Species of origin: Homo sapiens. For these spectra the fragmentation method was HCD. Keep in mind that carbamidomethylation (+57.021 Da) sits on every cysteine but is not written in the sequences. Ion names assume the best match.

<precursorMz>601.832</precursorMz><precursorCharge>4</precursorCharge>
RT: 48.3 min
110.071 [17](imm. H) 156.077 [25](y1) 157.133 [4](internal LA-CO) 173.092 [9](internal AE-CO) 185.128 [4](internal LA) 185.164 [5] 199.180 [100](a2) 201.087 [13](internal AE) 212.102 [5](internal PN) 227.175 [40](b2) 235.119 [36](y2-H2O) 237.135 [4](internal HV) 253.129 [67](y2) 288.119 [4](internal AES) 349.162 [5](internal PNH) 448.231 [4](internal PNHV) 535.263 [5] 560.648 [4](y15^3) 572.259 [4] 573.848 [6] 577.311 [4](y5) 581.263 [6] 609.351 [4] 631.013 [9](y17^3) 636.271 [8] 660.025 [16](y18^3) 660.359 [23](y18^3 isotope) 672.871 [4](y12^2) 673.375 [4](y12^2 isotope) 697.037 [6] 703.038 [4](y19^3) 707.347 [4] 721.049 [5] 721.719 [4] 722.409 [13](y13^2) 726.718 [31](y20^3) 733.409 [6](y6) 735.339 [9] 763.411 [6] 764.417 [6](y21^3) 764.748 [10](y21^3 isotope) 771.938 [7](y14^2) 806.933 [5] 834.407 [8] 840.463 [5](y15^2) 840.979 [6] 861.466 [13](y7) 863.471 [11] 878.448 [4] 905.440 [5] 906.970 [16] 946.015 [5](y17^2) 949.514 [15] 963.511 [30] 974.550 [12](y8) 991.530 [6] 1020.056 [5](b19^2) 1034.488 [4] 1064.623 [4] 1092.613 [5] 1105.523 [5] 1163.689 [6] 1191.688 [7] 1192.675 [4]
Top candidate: LLAESPNHVVAEAVIQRPNIPH
Confidence: 99%
Elemental formula: C107H174N32O31 | Matched intensity: 71% | Backbone bonds with an ion: 16 of 21